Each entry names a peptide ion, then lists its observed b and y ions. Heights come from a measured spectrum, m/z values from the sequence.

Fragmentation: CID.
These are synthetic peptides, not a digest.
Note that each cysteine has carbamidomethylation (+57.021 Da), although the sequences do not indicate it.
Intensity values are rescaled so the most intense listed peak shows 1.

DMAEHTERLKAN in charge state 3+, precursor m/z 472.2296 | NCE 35
133.06 / 0.001 "y1+"
166.60 / 0.001 "y3++"
204.10 / 0.006 "y2+"
223.14 / 0.001 "y4++"
247.07 / 0.113 "b2+"
292.61 / 0.006 "b5++"
301.19 / 0.016 "y5++"
318.11 / 0.032 "b3+"
332.19 / 0.008 "y3+"
343.13 / 0.004 "b6++"
365.71 / 0.021 "y6++"
407.66 / 0.027 "b7++"
445.28 / 0.059 "y4+"
447.15 / 0.031 "b4+"
542.25 / 0.034 "b9++"
584.81 / 1.000 "y10++"
601.38 / 0.018 "y5+"
606.30 / 0.029 "b10++"
641.81 / 0.031 "b11++"
650.33 / 0.047 "y11++"
685.26 / 0.004 "b6+"
730.42 / 0.010 "y6+"
814.30 / 0.013 "b7+"
831.47 / 0.015 "y7+"
968.53 / 0.002 "y8+"
970.40 / 0.001 "b8+"
1083.49 / 0.001 "b9+"
1097.57 / 0.001 "y9+"
1282.62 / 0.001 "b11+"

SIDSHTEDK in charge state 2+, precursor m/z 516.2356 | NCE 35
147.11 / 0.012 "y1+"
201.12 / 0.146 "b2+"
262.14 / 0.235 "y2+"
315.15 / 0.025 "y5++"
316.15 / 0.083 "b3+"
321.15 / 0.002 "b6++"
358.66 / 0.047 "y6++"
385.67 / 0.010 "b7++"
391.18 / 0.031 "y3+"
403.18 / 0.022 "b4+"
416.18 / 0.463 "y7++"
472.72 / 0.071 "y8++"
492.23 / 0.146 "y4+"
540.24 / 0.063 "b5+"
629.29 / 0.104 "y5+"
641.29 / 0.046 "b6+"
716.32 / 0.240 "y6+"
770.33 / 0.315 "b7+"
831.35 / 1.000 "y7+"
885.36 / 0.135 "b8+"
944.43 / 0.001 "y8+"

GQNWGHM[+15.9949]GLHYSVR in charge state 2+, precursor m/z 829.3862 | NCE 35
274.19 / 0.046 "y2+"
300.13 / 0.044 "b3+"
361.22 / 0.313 "y3+"
414.17 / 0.056 "b7++"
416.23 / 0.029 "y7++"
486.21 / 0.088 "b4+"
499.22 / 0.032 "b9++"
524.28 / 0.518 "y4+"
543.23 / 0.067 "b5+"
558.27 / 0.164 "y9++"
586.79 / 0.050 "y10++"
649.28 / 0.058 "b11++"
661.34 / 0.821 "y5+"
679.82 / 1.000 "y11++"
680.29 / 1.000 "b6+"
692.80 / 0.031 "b12++"
736.85 / 0.328 "y12++"
742.33 / 0.045 "b13++"
774.43 / 0.195 "y6+"
831.45 / 0.008 "y7+"
884.35 / 0.073 "b8+"
978.48 / 0.414 "y8+"
997.43 / 0.354 "b9+"
1115.54 / 0.245 "y9+"
1134.49 / 0.266 "b10+"
1172.56 / 0.441 "y10+"
1297.55 / 0.224 "b11+"
1358.64 / 0.071 "y11+"
1384.59 / 0.036 "b12+"
1472.69 / 0.034 "y12+"
1483.65 / 0.177 "b13+"

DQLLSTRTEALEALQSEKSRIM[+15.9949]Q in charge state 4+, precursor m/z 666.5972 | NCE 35
244.09 / 0.591 "b2+"
260.15 / 0.024 "y6+++"
282.15 / 0.006 "y4++"
294.11 / 0.050 "y2+"
303.16 / 0.007 "y7+++"
332.17 / 0.010 "y8+++"
357.18 / 0.549 "b3+"
374.86 / 0.011 "y9+++"
389.72 / 0.045 "y6++"
407.20 / 0.073 "y3+"
407.72 / 0.073 "b7++"
412.55 / 0.015 "y10+++"
436.23 / 0.030 "y11+++"
454.24 / 0.038 "y7++"
458.25 / 0.068 "b8++"
470.26 / 0.255 "b4+"
479.25 / 0.019 "y12+++"
497.75 / 0.033 "y8++"
516.94 / 0.144 "y13+++"
522.77 / 0.185 "b9++"
540.62 / 0.108 "y14+++"
557.29 / 0.102 "b5+"
558.29 / 0.294 "b10++"
561.78 / 0.153 "y9++"
563.30 / 0.052 "y4+"
583.63 / 0.052 "y15+++"
614.83 / 0.216 "b11++"
617.32 / 0.114 "y16+++"
618.32 / 0.304 "y10++"
650.33 / 0.210 "y5+"
653.84 / 0.403 "y11++"
658.34 / 0.118 "b6+"
669.35 / 0.001 "y17+++"
679.35 / 0.135 "b12++"
701.03 / 0.056 "b19+++"
703.03 / 0.182 "y18+++"
714.87 / 0.116 "b13++"
718.36 / 1.000 "y12++"
753.06 / 0.190 "b20+++"
774.91 / 0.562 "y13++"
778.42 / 0.108 "y6+"
790.76 / 0.116 "b21+++"
810.42 / 0.904 "y14++"
814.44 / 0.080 "b7+"
835.44 / 0.061 "b15++"
839.77 / 0.368 "b22+++"
850.12 / 0.030 "y22+++"
874.95 / 0.215 "y15++"
907.47 / 0.029 "y7+"
915.49 / 0.054 "b8+"
925.47 / 0.411 "y16++"
943.48 / 0.133 "b17++"
994.50 / 0.013 "y8+"
1003.52 / 0.010 "y17++"
1007.53 / 0.024 "b18++"
1044.53 / 0.032 "b9+"
1097.56 / 0.012 "y19++"
1115.57 / 0.058 "b10+"
1122.56 / 0.011 "y9+"
1185.63 / 0.061 "b21++"
1210.64 / 0.006 "y21++"
1228.65 / 0.006 "b11+"
1235.64 / 0.002 "y10+"
1306.68 / 0.001 "y11+"
1357.70 / 0.003 "b12+"
1428.73 / 0.001 "b13+"

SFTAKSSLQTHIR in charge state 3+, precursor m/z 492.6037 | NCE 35
175.12 / 0.040 "y1+"
213.13 / 0.016 "y3++"
235.11 / 0.170 "b2+"
263.66 / 0.010 "y4++"
268.15 / 0.005 "b5++"
288.20 / 0.067 "y2+"
327.69 / 0.021 "y5++"
336.16 / 0.050 "b3+"
355.18 / 0.004 "b7++"
384.23 / 0.024 "y6++"
407.19 / 0.027 "b4+"
425.26 / 0.113 "y3+"
471.26 / 0.154 "y8++"
526.27 / 0.248 "b10++"
526.31 / 0.248 "y4+"
535.29 / 0.132 "b5+"
535.31 / 0.132 "y9++"
570.83 / 0.194 "y10++"
594.80 / 0.034 "b11++"
621.35 / 1.000 "y11++"
622.32 / 0.490 "b6+"
651.35 / 0.044 "b12++"
654.37 / 0.098 "y5+"
694.89 / 0.047 "y12++"
709.35 / 0.025 "b7+"
767.45 / 0.009 "y6+"
822.44 / 0.032 "b8+"
854.48 / 0.012 "y7+"
941.52 / 0.016 "y8+"
950.49 / 0.008 "b9+"
1051.54 / 0.008 "b10+"
1069.61 / 0.006 "y9+"

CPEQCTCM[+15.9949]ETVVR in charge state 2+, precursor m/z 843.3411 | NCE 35
258.09 / 0.065 "b2+"
274.19 / 0.209 "y2+"
373.26 / 0.231 "y3+"
387.13 / 0.394 "b3+"
455.71 / 0.015 "y7++"
474.30 / 0.312 "y4+"
506.23 / 0.017 "y8++"
515.19 / 0.277 "b4+"
586.25 / 0.064 "y9++"
603.35 / 0.240 "y5+"
650.28 / 0.086 "y10++"
675.22 / 0.173 "b5+"
714.80 / 0.271 "y11++"
750.38 / 0.295 "y6+"
763.33 / 0.385 "y12++"
776.27 / 0.091 "b6+"
910.41 / 0.518 "y7+"
936.30 / 0.065 "b7+"
1011.46 / 0.798 "y8+"
1083.34 / 0.067 "b8+"
1171.49 / 1.000 "y9+"
1212.38 / 0.124 "b9+"
1299.55 / 0.508 "y10+"
1313.43 / 0.077 "b10+"
1412.49 / 0.176 "b11+"
1428.59 / 0.131 "y11+"
1511.56 / 0.211 "b12+"

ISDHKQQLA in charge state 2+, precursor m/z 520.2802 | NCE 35
201.12 / 0.022 "b2+"
203.14 / 0.042 "y2+"
227.11 / 0.005 "b4++"
291.16 / 0.004 "b5++"
294.18 / 0.003 "y5++"
316.15 / 0.023 "b3+"
331.20 / 0.011 "y3+"
355.19 / 0.038 "b6++"
362.71 / 0.121 "y6++"
419.21 / 0.131 "b7++"
420.22 / 0.306 "y7++"
453.21 / 0.156 "b4+"
459.26 / 0.042 "y4+"
463.74 / 0.430 "y8++"
475.76 / 1.000 "b8++"
581.30 / 0.061 "b5+"
587.35 / 0.089 "y5+"
709.36 / 0.051 "b6+"
724.41 / 0.094 "y6+"
837.42 / 0.112 "b7+"
839.44 / 0.059 "y7+"
926.47 / 0.021 "y8+"

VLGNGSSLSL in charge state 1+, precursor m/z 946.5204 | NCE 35
270.18 / 0.004 "b3+"
332.22 / 0.009 "y3+"
384.22 / 0.052 "b4+"
419.25 / 0.025 "y4+"
441.25 / 0.073 "b5+"
506.28 / 0.033 "y5+"
528.28 / 0.083 "b6+"
563.30 / 0.114 "y6+"
615.31 / 0.079 "b7+"
677.35 / 0.110 "y7+"
728.39 / 0.584 "b8+"
734.37 / 1.000 "y8+"
815.43 / 0.378 "b9+"
847.45 / 0.109 "y9+"

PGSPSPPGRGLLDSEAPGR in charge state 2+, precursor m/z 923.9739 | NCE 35
329.19 / 0.045 "y3+"
339.17 / 0.006 "b4+"
400.23 / 0.233 "y4+"
417.22 / 0.001 "b9++"
426.20 / 0.008 "b5+"
445.73 / 0.003 "b10++"
479.25 / 0.001 "y9++"
502.27 / 0.001 "b11++"
523.25 / 0.001 "b6+"
529.27 / 0.018 "y5+"
614.33 / 0.005 "y12++"
616.30 / 0.699 "y6+"
616.33 / 0.699 "b13++"
620.30 / 0.001 "b7+"
662.85 / 0.003 "y13++"
677.33 / 0.003 "b8+"
711.38 / 0.059 "y14++"
724.36 / 0.005 "b15++"
731.33 / 0.038 "y7+"
754.89 / 0.013 "y15++"
759.88 / 0.011 "b16++"
803.42 / 0.057 "y16++"
808.41 / 0.007 "b17++"
833.43 / 0.049 "b9+"
836.92 / 0.015 "b18++"
844.42 / 0.018 "y8+"
846.94 / 0.037 "y17++"
875.45 / 0.031 "y18++"
890.45 / 0.020 "b10+"
957.50 / 0.006 "y9+"
1003.53 / 0.010 "b11+"
1014.52 / 0.079 "y10+"
1116.62 / 0.034 "b12+"
1170.62 / 0.007 "y11+"
1227.64 / 0.001 "y12+"
1231.64 / 1.000 "b13+"
1318.68 / 0.012 "b14+"
1324.70 / 0.005 "y13+"
1421.75 / 0.015 "y14+"
1447.72 / 0.237 "b15+"
1518.75 / 0.111 "b16+"
1605.83 / 0.001 "y16+"
1672.83 / 0.022 "b18+"

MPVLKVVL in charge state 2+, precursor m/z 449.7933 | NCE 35
132.10 / 0.017 "y1+"
229.10 / 0.037 "b2+"
229.67 / 0.001 "y4++"
231.17 / 0.039 "y2+"
285.18 / 0.003 "b5++"
286.21 / 0.002 "y5++"
328.17 / 0.103 "b3+"
330.24 / 0.006 "y3+"
334.71 / 0.012 "b6++"
335.75 / 0.086 "y6++"
384.25 / 1.000 "b7++"
384.27 / 1.000 "y7++"
441.25 / 0.167 "b4+"
458.33 / 0.039 "y4+"
569.35 / 0.015 "b5+"
571.42 / 0.081 "y5+"
668.42 / 0.049 "b6+"
670.49 / 0.152 "y6+"
767.48 / 0.340 "b7+"
767.54 / 0.340 "y7+"

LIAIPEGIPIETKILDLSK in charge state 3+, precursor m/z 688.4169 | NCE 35
227.18 / 0.046 "b2+"
234.14 / 0.002 "y2+"
298.21 / 0.087 "b3+"
347.23 / 0.005 "y3+"
411.30 / 0.085 "b4+"
459.29 / 0.002 "y8++"
462.26 / 0.002 "y4+"
523.81 / 0.006 "y9++"
575.34 / 0.006 "y5+"
580.35 / 0.001 "y10++"
628.88 / 0.014 "y11++"
637.39 / 0.002 "b6+"
694.41 / 0.001 "b7+"
744.96 / 0.002 "b14++"
778.45 / 0.011 "y14++"
801.50 / 0.001 "b15++"
807.50 / 0.014 "b8+"
816.52 / 0.001 "y7+"
826.98 / 1.000 "y15++"
859.01 / 0.002 "b16++"
883.52 / 0.058 "y16++"
904.55 / 0.002 "b9+"
917.57 / 0.003 "y8+"
959.07 / 0.004 "b18++"
975.58 / 0.009 "y18++"
1017.63 / 0.001 "b10+"
1046.61 / 0.001 "y9+"
1146.68 / 0.001 "b11+"
1159.69 / 0.001 "y10+"
1247.72 / 0.001 "b12+"
1256.75 / 0.005 "y11+"
1369.83 / 0.001 "y12+"
1488.90 / 0.001 "b14+"

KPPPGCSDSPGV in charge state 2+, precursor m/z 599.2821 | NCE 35
226.15 / 0.252 "b2+"
272.16 / 0.426 "y3+"
319.16 / 0.011 "b6++"
323.21 / 0.020 "b3+"
359.19 / 0.077 "y4+"
362.68 / 0.001 "b7++"
420.19 / 0.011 "b8++"
420.26 / 0.011 "b4+"
463.71 / 0.006 "b9++"
474.22 / 0.026 "y5+"
477.28 / 0.017 "b5+"
512.23 / 0.074 "b10++"
540.74 / 0.093 "b11++"
561.25 / 0.042 "y6+"
637.31 / 0.039 "b6+"
721.28 / 0.009 "y7+"
724.34 / 0.028 "b7+"
778.30 / 0.018 "y8+"
839.37 / 0.163 "b8+"
875.36 / 0.059 "y9+"
926.40 / 1.000 "b9+"
972.41 / 0.635 "y10+"
1069.46 / 0.010 "y11+"
1080.48 / 0.021 "b11+"

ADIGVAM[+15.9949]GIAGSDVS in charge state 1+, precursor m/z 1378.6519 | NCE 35
456.25 / 0.009 "b5+"
464.20 / 0.009 "y5+"
527.28 / 0.015 "b6+"
535.24 / 0.018 "y6+"
648.32 / 0.022 "y7+"
674.32 / 0.080 "b7+"
705.34 / 0.037 "y8+"
731.34 / 0.033 "b8+"
844.42 / 0.344 "b9+"
852.38 / 0.125 "y9+"
915.46 / 0.281 "b10+"
923.41 / 0.180 "y10+"
972.48 / 0.117 "b11+"
1022.48 / 0.020 "y11+"
1059.51 / 0.171 "b12+"
1079.50 / 0.113 "y12+"
1174.54 / 0.313 "b13+"
1192.59 / 0.099 "y13+"
1273.61 / 1.000 "b14+"
1307.61 / 0.002 "y14+"